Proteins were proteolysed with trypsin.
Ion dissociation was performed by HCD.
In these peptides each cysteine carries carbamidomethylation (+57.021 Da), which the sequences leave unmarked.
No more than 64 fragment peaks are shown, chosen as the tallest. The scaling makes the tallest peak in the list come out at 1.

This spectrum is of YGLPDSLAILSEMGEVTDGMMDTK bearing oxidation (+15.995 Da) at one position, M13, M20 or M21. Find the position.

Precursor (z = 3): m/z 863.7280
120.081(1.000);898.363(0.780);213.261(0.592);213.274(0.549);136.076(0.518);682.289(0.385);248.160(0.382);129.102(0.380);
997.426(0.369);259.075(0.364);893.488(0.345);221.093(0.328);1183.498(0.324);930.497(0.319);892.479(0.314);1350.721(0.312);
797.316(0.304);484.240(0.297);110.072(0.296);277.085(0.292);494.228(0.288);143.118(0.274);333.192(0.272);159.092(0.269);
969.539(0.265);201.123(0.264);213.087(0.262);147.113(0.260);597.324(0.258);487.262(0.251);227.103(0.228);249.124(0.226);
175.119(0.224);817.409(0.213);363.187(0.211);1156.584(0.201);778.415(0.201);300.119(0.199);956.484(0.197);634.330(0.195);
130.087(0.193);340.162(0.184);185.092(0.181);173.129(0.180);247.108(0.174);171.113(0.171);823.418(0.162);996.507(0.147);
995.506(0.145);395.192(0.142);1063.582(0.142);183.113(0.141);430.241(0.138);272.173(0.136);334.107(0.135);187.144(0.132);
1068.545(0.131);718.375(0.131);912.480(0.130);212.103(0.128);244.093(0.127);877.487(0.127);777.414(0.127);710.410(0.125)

Supporting ion data: y(6)+ at 682.289, y(8)+ at 898.363 and y(9)+ at 997.426. Fit: M13, not M20. Putting the modification on M13 matches y(6)+ at 682.289, y(8)+ at 898.363 and y(9)+ at 997.426; putting it on M21 does not. The site is M13: YGLPDSLAILSEM(ox)GEVTDGMMDTK.

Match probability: 99%
Fragment annotation: y(8)+ (898.363), imm(Y) (136.076), y(6)+ (682.289), y(2)+ (248.160), y(1)-H2O+ (129.102), y(9)+ (997.426), b(2)+ (221.093), y(11)+ (1183.498), b(9)+ (930.497), y(7)+ (797.316), PDSLA internal (484.240), y(4)+ (494.228), y(1)+ (147.113), PDSLAI internal (597.324), b(8)+ (817.409), y(3)+ (363.187), PDS internal (300.119), y(1)-NH3+ (130.087), EM(ox)G internal (334.107), b(9)-H2O+ (912.480)